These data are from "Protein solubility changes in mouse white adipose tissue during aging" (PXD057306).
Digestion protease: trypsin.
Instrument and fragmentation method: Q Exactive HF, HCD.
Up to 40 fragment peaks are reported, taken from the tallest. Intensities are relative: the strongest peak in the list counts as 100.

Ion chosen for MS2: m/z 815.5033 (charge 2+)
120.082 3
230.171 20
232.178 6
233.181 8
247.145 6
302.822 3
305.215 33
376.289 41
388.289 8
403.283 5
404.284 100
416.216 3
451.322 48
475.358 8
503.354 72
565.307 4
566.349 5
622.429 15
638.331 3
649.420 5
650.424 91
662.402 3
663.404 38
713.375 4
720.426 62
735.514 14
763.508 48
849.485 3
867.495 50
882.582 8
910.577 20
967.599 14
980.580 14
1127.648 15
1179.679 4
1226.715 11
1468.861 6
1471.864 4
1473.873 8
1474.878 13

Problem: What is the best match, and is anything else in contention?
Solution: [+304.2071]-VVFIFGPDK[+304.2071]
Certainty: confident

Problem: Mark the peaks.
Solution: 451.322 y1, 566.349 y2, 663.404 y3, 720.426 y4, 867.495 y5, 980.580 y6, 1127.648 y7, 1226.715 y8, 404.284 b1, 503.354 b2, 650.424 b3, 763.508 b4, 910.577 b5, 967.599 b6, 1179.679 b8, 849.485 y5-H2O, 376.289 a1, 475.358 a2, 622.429 a3, 735.514 a4, 882.582 a5, 247.145 internal VF, 120.082 immonium F, 305.215 cleaved tag

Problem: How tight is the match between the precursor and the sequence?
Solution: A theoretical m/z of 815.4966 puts the error at +8.2 ppm.

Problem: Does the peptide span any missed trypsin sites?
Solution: No, none.